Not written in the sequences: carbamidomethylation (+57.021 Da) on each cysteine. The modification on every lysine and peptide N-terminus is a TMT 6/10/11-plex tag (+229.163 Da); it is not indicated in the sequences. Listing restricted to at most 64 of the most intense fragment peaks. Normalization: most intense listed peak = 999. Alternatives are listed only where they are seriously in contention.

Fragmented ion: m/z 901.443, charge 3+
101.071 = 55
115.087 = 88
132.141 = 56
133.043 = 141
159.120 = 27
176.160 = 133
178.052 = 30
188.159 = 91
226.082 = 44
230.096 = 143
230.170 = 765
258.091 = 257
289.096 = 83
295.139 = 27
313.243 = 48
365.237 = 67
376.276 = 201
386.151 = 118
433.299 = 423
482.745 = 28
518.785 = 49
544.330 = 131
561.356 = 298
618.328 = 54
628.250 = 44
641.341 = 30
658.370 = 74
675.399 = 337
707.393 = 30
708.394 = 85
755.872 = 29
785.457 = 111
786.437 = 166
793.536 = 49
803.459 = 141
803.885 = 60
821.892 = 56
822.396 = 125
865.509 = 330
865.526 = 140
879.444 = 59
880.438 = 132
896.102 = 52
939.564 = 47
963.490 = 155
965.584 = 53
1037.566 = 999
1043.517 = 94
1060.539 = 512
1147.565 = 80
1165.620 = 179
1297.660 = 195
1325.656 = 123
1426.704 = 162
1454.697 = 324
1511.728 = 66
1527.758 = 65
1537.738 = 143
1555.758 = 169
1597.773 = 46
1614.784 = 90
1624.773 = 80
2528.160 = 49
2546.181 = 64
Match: YKDGDQCETSPCQNQGK (0.99)
Modified residues: only the fixed ones | Elemental formula: C103[13C]12H183N28[15N]3O39S2 | Monoisotopic mass: 2701.3045 Da | Intensity explained: 76% | Bonds covered: 13 of 16 | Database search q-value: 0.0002 | Order not shown by the fragments: Y1-D3, G4-D5
Fragment ions:
* 1037.57 = b5
* 230.17 = whole tag
* 1060.54 = y7
* 433.30 = y2
* 675.40 = y4
* 1454.70 = b8
* 561.36 = y3
* 258.09 = internal PC
* 376.28 = y1
* 1297.66 = a7
* 1165.62 = b6
* 1555.76 = b9
* 786.44 = y5-NH3
* 1426.70 = a8
* 963.49 = y6
* 1537.74 = b9-H2O
* 230.10 = internal PC-CO
* 803.46 = y5
* 133.04 = imm(C(cam))
* 865.53 = b3
* 544.33 = y3-NH3
* 1325.66 = b7
* 386.15 = internal PCQ
* 1043.52 = y7-NH3
* 289.10 = internal QC
* 1147.57 = y8
* 1624.77 = b10-H2O
* 658.37 = y4-NH3
* 365.24 = a1
* 1527.76 = a9
* 821.89 = b10²⁺
* 101.07 = imm(Q)
* 628.25 = internal PCQNQ

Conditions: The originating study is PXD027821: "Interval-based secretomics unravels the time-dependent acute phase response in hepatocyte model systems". organism=Homo sapiens. Sample conditions: material: secretome (cell culture supernatant). Digestion enzyme: trypsin. The instrument used was Q Exactive.